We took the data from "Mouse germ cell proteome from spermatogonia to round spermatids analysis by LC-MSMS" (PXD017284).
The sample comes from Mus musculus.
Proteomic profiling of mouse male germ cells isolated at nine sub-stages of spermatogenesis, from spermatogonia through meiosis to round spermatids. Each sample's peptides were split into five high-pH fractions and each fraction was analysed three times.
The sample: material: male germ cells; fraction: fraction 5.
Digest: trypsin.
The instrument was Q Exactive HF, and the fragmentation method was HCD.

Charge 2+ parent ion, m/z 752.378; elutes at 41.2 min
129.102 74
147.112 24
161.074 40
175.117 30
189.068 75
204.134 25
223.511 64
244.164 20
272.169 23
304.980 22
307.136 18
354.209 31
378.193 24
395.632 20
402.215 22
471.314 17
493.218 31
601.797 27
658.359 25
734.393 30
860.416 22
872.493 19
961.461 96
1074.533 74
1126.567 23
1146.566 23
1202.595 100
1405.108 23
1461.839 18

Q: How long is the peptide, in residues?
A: 15 residues in total.

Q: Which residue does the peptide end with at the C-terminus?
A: Lysine, K.

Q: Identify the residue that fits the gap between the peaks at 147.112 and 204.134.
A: Difference 57.022, in line with glycine (G) (residue mass 57.021).

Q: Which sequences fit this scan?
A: GMLGALTNRPDSSGK (prob. 0.99)

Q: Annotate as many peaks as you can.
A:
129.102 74 y1-H2O
147.112 24 y1
161.074 40 a2
175.117 30 unknown
189.068 75 b2
204.134 25 y2
223.511 64 unknown
244.164 20 unknown
272.169 23 unknown
304.980 22 unknown
307.136 18 unknown
354.209 31 unknown
378.193 24 y4
395.632 20 unknown
402.215 22 unknown
471.314 17 unknown
493.218 31 y5
601.797 27 y12++
658.359 25 y13++
734.393 30 unknown
860.416 22 y8
872.493 19 unknown
961.461 96 y9
1074.533 74 y10
1126.567 23 b11
1146.566 23 unknown
1202.595 100 y12
1405.108 23 unknown
1461.839 18 unknown

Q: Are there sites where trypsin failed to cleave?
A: Count: 0.

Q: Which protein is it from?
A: Protein FAM219B (Fam219b, Q14DQ1), residues 86 to 100.

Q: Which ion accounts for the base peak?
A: The peak at m/z 1202.595 is y12: the last 12 residues (GALTNRPDSSGK), charge 1+.